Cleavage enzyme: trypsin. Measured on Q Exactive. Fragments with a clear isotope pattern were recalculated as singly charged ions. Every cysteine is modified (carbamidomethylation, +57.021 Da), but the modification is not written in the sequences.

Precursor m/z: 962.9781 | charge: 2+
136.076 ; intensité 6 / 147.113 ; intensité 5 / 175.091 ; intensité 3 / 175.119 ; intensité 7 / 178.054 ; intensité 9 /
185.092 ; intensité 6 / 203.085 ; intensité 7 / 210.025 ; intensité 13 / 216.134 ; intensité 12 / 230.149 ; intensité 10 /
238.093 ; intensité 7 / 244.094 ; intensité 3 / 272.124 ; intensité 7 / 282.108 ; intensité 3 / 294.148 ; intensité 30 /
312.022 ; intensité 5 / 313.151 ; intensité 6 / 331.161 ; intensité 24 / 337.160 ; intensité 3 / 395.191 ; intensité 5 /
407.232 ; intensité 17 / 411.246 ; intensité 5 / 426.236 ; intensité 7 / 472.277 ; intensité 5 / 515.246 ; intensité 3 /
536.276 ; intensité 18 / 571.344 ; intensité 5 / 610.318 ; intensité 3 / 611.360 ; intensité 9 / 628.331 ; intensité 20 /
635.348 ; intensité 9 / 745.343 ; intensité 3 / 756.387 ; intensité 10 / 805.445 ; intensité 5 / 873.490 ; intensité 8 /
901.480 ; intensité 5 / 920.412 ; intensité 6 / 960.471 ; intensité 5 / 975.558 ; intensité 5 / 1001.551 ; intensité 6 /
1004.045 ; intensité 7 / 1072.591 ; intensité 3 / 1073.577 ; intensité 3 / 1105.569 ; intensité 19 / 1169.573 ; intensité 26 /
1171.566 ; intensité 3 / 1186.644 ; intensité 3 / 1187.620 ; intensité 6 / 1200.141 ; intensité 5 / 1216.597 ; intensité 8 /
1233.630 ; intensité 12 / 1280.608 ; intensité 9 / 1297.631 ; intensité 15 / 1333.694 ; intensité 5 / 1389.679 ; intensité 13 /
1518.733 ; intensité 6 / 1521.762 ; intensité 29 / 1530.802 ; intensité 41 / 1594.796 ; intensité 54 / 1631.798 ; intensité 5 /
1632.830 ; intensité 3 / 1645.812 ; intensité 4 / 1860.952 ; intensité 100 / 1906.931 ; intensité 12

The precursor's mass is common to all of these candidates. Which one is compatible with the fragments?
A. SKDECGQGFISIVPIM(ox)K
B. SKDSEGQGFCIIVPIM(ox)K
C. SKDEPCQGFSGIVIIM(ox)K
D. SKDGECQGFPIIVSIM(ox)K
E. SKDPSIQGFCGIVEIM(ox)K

The answer is E.

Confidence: 0.99
Annotated peaks:
147.113	y1
294.148	y2
407.232	y3
536.276	y4
635.348	y5
805.445	y7
1169.573	y10
1297.631	y11
1594.796	y14
216.134	b2
331.161	b3
515.246	b5
628.331	b6
756.387	b7
960.471	b9
1389.679	b13
1518.733	b14
1631.798	b15
230.149	y2-CH4SO
472.277	y4-CH4SO
571.344	y5-CH4SO
901.480	y8-CH4SO
1105.569	y10-CH4SO
1233.630	y11-CH4SO
1280.608	y11-NH3
1530.802	y14-CH4SO
313.151	b3-H2O
610.318	b6-H2O
185.092	internal PS
426.236	internal PSIQ